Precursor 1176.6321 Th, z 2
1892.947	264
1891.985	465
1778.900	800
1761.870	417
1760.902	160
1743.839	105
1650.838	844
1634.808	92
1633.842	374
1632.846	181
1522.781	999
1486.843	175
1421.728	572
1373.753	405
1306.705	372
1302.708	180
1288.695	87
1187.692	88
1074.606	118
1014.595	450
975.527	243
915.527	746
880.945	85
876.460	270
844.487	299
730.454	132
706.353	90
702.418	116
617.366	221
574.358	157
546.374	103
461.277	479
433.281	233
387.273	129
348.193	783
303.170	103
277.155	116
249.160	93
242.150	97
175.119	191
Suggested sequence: LAYLLQQTDEYVANLTELVR 99%
Mods: none; Elemental formula: C106H170N26O34; Bonds covered: 14 of 19; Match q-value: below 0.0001; Protein: SWI/SNF-related matrix-associated actin-dependent regulator of chromatin subfamily A member 4 (SMARCA4, P51532); Organism: Homo sapiens; Order taken from the database: L1-Y3, E10-Y11, T16-E17, L18-V19
Peak assignments: 175.119: y1, 242.150: LQ internal, 249.160: YL-CO internal, 277.155: YL internal, 348.193: b3, 387.273: y3, 433.281: a4, 461.277: b4, 574.358: b5, 617.366: y5, 702.418: b6, 730.454: y6, 844.487: y7, 880.945: y15-H2O++, 915.527: y8, 1014.595: y9, 1288.695: y11-H2O, 1306.705: y11, 1421.728: y12, 1522.781: y13, 1650.838: y14, 1760.902: y15-H2O, 1761.870: y15-NH3, 1778.900: y15, 1891.985: y16

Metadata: The sample analysed here came from Homo sapiens. The peptides come from proteins digested with trypsin. Fragmentation was carried out by HCD, with Q Exactive HF as the instrument.